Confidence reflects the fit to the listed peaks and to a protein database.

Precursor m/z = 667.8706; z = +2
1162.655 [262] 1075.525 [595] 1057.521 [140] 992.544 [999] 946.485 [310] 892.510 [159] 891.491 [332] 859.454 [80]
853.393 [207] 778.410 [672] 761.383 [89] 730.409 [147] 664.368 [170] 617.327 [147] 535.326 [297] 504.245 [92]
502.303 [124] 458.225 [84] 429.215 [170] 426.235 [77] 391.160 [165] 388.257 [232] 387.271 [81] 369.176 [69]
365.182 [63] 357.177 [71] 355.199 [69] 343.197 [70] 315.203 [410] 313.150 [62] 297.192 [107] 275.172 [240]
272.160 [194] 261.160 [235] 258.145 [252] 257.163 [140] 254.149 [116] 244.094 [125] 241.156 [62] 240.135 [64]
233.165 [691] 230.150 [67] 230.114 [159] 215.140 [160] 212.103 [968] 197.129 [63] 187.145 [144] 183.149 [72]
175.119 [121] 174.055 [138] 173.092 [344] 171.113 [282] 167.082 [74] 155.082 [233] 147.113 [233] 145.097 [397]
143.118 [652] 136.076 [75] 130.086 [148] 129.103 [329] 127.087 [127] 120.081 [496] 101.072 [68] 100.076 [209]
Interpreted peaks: 147.113 is y1 | 275.172 is y2 | 388.257 is y3 | 535.326 is y4 | 664.368 is y5 | 778.410 is y6 | 891.491 is y7 | 992.544 is y8 | 1162.655 is y10 | 173.092 is b2 | 230.114 is b3 | 343.197 is b4 | 129.103 is y1-H2O | 130.086 is y1-NH3 | 257.163 is y2-H2O | 258.145 is y2-NH3 | 761.383 is y6-NH3 | 155.082 is b2-H2O | 212.103 is b3-H2O | 426.235 is b5-H2O | 145.097 is a2 | 315.203 is a4 | 143.118 is internal GL-CO | 171.113 is internal GL | 187.145 is internal LT-CO | 197.129 is internal LT-H2O | 215.140 is internal LT | 233.165 is internal FL-CO | 244.094 is internal NE | 254.149 is internal TGL-H2O | 261.160 is internal FL | 272.160 is internal TGL | 357.177 is internal LNE | 391.160 is internal NEF | 458.225 is internal TLNE | 504.245 is internal LNEF | 101.072 is imm(Q) | 120.081 is imm(F)
Shortlist:
#1 ATGLTLNEFLQK, very high
Mods: none; Measured neutral mass: 1333.727 Da; Residues the ladder does not order: A1-T2

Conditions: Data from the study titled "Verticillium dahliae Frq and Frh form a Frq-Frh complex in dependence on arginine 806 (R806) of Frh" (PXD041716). Biological source: Verticillium dahliae JR2. Sample details: strain: JR2; material: mycelium; medium: simulated xylem medium; time: 2 days; extract: GFP pull-down eluate. Proteins were digested with trypsin. What were the spectra measured on? Q Exactive HF. These are deconvoluted peaks, so an ion of higher charge, the precursor included, can appear at its 1+ m/z.